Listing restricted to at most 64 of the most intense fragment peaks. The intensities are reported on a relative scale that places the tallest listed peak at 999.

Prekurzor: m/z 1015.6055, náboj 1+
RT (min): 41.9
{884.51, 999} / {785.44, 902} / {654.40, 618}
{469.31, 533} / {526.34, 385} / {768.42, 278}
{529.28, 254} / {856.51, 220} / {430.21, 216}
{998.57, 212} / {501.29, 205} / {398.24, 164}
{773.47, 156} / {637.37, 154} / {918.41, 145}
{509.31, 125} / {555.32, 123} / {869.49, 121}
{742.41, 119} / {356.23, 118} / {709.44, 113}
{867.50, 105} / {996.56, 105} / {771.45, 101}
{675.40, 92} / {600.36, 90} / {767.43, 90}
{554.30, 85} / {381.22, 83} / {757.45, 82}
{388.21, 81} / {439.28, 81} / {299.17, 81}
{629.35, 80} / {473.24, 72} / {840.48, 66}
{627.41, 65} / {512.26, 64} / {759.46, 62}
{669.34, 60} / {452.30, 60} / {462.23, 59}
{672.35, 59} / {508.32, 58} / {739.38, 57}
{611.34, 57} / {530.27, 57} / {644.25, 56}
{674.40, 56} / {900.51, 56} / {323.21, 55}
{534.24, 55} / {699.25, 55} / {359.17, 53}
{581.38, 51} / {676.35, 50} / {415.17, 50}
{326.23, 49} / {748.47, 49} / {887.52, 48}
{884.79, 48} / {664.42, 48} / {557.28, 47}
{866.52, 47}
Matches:
1. KQVLGQMVI (prob. 0.99)
PTMs: none | Formula: C45H82N12O12S | Theoretical neutral mass: 1014.5896 Da | Precursor error: +8.5 ppm | Share of listed intensity explained: 65% | Bond coverage: 8 of 8 | From protein: Proteasome subunit beta type-4 (PSMB4, P28070) | Precursor neutral mass: 1014.598 Da | Stretches of unproven order: none
Annotation:
{884.51, 999} <b8> / {785.44, 902} <b7> / {654.40, 618} <b6>
{469.31, 533} <b4> / {526.34, 385} <b5> / {768.42, 278} <b7-NH3>
{529.28, 254} <?> / {856.51, 220} <a8> / {430.21, 216} <int LGQM>
{998.57, 212} <parent-NH3> / {501.29, 205} <?> / {398.24, 164} <int QVLG>
{773.47, 156} <?> / {637.37, 154} <b6-NH3> / {918.41, 145} <?>
{509.31, 125} <b5-NH3> / {555.32, 123} <?> / {869.49, 121} <?>
{742.41, 119} <y7-NH3> / {356.23, 118} <b3> / {709.44, 113} <?>
{867.50, 105} <b8-NH3> / {996.56, 105} <?> / {771.45, 101} <?>
{675.40, 92} <?> / {600.36, 90} <?> / {767.43, 90} <b7-H2O>
{554.30, 85} <?> / {381.22, 83} <?> / {757.45, 82} <a7>
{388.21, 81} <?> / {439.28, 81} <?> / {299.17, 81} <int LGQ>
{629.35, 80} <?> / {473.24, 72} <y4-NH3> / {840.48, 66} <?>
{627.41, 65} <?> / {512.26, 64} <?> / {759.46, 62} <y7>
{669.34, 60} <?> / {452.30, 60} <b4-NH3> / {462.23, 59} <?>
{672.35, 59} <?> / {508.32, 58} <b5-H2O> / {739.38, 57} <?>
{611.34, 57} <?> / {530.27, 57} <y5-NH3> / {644.25, 56} <?>
{674.40, 56} <?> / {900.51, 56} <?> / {323.21, 55} <?>
{534.24, 55} <?> / {699.25, 55} <?> / {359.17, 53} <int QMV>
{581.38, 51} <?> / {676.35, 50} <?> / {415.17, 50} <?>
{326.23, 49} <?> / {748.47, 49} <?> / {887.52, 48} <y8>
{884.79, 48} <?> / {664.42, 48} <?> / {557.28, 47} <?>
{866.52, 47} <?>

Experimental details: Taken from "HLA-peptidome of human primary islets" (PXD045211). The sample comes from Homo sapiens. Sample details: material: pancreatic islets; clinical group: non-diabetic donor; treatment: none (untreated); extract: HLA class I-bound peptides (W6/32 immunoprecipitation). The analysis was done without digesting the sample with a protease. Data were collected on timsTOF SCP.